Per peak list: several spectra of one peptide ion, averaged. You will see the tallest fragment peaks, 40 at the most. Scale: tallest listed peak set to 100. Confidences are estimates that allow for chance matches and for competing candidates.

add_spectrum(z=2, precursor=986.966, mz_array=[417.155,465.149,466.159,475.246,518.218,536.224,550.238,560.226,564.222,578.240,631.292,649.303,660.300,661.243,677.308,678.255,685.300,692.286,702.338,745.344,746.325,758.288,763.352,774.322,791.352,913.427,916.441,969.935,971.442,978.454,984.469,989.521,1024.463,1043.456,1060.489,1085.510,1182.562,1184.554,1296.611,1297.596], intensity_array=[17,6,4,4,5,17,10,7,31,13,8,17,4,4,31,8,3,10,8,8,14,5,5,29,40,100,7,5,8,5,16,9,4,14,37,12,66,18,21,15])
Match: VSDDFINPTAPANISTSSH, probability 99%
Mods: none | Elemental formula: C84H129N23O32 | Theoretical neutral mass: 1971.9174 Da | Share of listed intensity explained: 75%
Matched peaks: 417.155 b4, 518.218 y5, 536.224 a5, 564.222 b5, 631.292 y6, 677.308 b6, 745.344 y7, 763.352 a7, 774.322 b7-NH3, 791.352 b7, 913.427 y9, 971.442 b9-H2O, 978.454 p-NH3²⁺, 984.469 y10, 1043.456 b10-NH3, 1060.489 b10, 1085.510 y11, 1182.562 y12, 1296.611 y13, 1297.596 y13 M+1

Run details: The sample under study is from Zea mays. The experiment used CID for fragmentation.